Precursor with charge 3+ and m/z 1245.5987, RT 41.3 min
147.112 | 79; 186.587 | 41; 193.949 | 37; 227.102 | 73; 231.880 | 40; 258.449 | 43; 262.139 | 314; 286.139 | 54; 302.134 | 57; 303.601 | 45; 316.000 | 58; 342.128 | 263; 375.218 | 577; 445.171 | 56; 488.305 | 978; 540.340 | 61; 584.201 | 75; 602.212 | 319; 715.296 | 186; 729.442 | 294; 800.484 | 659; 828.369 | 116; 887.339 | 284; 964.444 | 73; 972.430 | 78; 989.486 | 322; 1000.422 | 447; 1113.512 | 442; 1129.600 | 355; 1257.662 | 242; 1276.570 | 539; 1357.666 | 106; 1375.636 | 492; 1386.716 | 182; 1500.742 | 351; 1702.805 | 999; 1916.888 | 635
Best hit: DGLPEDMEILYVGSLSVDVDSNEQDDVAQILLDK
Confidence: 99%
Other candidates: n/a
PTMs: none | Formula: C160H256N38O62S | Monoisotopic mass: 3733.7768 Da | Precursor mass error: -0.7 ppm | Matched intensity: 89% | Source protein: Probable alpha,alpha-trehalose-phosphate synthase [UDP-forming] 7 (TPS7, Q9LMI0) | Residues: 94-127 | Species: Arabidopsis thaliana | Neutral mass: 3733.774 Da | Order not fixed by the main ion series: D1-L3, P4-E8, G13-V17, D18-V19, D20-S21, D25-V27, Q29-I30
Peak labels: 147.112 (y1), 227.102 (int PE), 262.139 (y2), 286.139 (b3), 302.134 (int SVD), 342.128 (int PED), 375.218 (y3), 488.305 (y4), 602.212 (int PEDME), 715.296 (int PEDMEI), 729.442 (y6), 800.484 (y7), 887.339 (b8), 972.430 (a9), 1000.422 (b9), 1113.512 (b10), 1129.600 (y10), 1257.662 (y11), 1276.570 (b11), 1375.636 (b12), 1386.716 (y12), 1500.742 (y13), 1702.805 (y15), 1916.888 (y17)

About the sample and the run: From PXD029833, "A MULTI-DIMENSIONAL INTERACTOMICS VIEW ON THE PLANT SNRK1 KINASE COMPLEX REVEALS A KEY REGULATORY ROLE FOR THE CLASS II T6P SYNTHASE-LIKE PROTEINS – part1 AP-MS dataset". The origin of the sample is Arabidopsis thaliana. Digestion was done with trypsin.